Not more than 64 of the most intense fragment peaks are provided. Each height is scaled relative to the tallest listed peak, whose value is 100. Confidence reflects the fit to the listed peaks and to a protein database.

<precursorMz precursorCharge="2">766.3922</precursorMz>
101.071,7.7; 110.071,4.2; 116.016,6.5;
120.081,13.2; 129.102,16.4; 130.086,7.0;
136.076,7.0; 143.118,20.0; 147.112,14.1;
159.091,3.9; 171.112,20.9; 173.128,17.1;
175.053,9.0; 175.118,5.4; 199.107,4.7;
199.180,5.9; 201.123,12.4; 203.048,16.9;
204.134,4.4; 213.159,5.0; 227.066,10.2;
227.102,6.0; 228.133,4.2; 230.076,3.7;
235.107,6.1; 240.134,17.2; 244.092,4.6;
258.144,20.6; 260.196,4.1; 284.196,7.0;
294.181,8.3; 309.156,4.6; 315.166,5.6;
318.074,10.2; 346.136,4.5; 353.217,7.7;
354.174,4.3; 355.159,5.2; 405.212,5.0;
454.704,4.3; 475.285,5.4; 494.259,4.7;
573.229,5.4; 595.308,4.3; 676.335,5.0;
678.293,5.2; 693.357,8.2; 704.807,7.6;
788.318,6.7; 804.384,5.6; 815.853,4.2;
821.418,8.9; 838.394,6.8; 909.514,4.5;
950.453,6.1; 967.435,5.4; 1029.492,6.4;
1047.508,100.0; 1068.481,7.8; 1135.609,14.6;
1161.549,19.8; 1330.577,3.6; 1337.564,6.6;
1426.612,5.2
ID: GISLNPEQW(diox)SQLK (prob. 90%)
PTMs: dioxidation on W9; Calculated monoisotopic mass: 1530.7678 Da; Matched intensity: 61%; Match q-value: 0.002; Protein's organism: Homo sapiens; Order taken from the database: G1-I2, S10-Q11
Peak annotations:
imm. Q	101.071
y1-H2O	129.102
y1-NH3	130.086
a2	143.118
y1	147.112
imm. W	159.091
b2	171.112
int(IS-CO)	173.128
int(PE-CO)	199.107
int(IS)	201.123
int(PE)	227.102
int(LN)	228.133
b3-H2O	240.134
b3	258.144
y2	260.196
int(SLN)	315.166
b4-H2O	353.217
int(PEQ)	355.159
y4	475.285
int(PEQW(diox))	573.229
y5	693.357
int(PEQW(diox)SQ)	788.318
y6-NH3	804.384
y6	821.418
y7	950.453
y8-H2O	1029.492
y8	1047.508
y9	1161.549

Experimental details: In terms of species, the sample is from Homo sapiens. Sample details: strain: peripheral blood mononuclear cells; material: whole cell lysate; extract: affinity pull-down on immobilised UNC0965 (biotinylated UNC0638). Digestion: trypsin. Measurements were performed with Q Exactive as the instrument. Fragments with a clear isotope pattern were recalculated as singly charged ions.